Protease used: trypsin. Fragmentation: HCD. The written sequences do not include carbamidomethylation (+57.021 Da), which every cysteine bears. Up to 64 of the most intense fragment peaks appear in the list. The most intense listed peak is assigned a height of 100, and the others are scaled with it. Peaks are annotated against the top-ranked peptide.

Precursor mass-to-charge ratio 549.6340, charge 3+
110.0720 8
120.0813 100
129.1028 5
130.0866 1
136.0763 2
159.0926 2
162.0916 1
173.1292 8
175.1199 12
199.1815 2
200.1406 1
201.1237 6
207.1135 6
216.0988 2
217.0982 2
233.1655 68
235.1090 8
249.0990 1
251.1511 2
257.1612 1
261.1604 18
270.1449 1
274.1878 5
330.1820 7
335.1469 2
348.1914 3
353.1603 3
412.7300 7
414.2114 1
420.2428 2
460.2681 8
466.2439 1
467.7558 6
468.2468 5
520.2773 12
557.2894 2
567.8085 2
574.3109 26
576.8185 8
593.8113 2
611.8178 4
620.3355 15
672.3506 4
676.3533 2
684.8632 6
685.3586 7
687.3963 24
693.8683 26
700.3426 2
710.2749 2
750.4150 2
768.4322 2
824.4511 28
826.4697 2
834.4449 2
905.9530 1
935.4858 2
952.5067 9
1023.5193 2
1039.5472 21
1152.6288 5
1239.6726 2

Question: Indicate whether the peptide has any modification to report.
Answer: The answer is no.

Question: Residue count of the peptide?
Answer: Length: 13 residues.

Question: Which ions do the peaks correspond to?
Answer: 175.1199 y1, 274.1878 y2, 460.2681 y3, 574.3109 y4, 687.3963 y5, 824.4511 y6, 412.7300 y6++, 952.5067 y7, 1039.5472 y8, 520.2773 y8++, 1152.6288 y9, 576.8185 y9++, 1239.6726 y10, 620.3355 y10++, 693.8683 y11++, 750.4150 y12++, 261.1604 b2, 257.1612 y2-NH3, 557.2894 y4-NH3, 935.4858 y7-NH3, 468.2468 y7-NH3++, 567.8085 y9-H2O++, 611.8178 y10-NH3++, 684.8632 y11-H2O++, 685.3586 y11-NH3++, 233.1655 a2, 173.1292 int. SL-CO, 201.1237 int. SL, 207.1135 int. FS-CO, 216.0988 int. SQ, 217.0982 int. FS-H2O, 235.1090 int. FS, 251.1511 int. HI, 330.1820 int. LFS-H2O, 335.1469 int. SQH-H2O, 348.1914 int. LFS, 353.1603 int. SQH, 414.2114 int. INW, 466.2439 int. LSQH, 110.0720 imm(H), 120.0813 imm(F), 159.0926 imm(W)

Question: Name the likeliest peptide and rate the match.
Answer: {"FLFSLSQHINWVR": "high, 99%"}

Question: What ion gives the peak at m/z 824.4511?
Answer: m/z 824.4511 is labelled y6, which refers to the last 6 residues (HINWVR), charge 1+.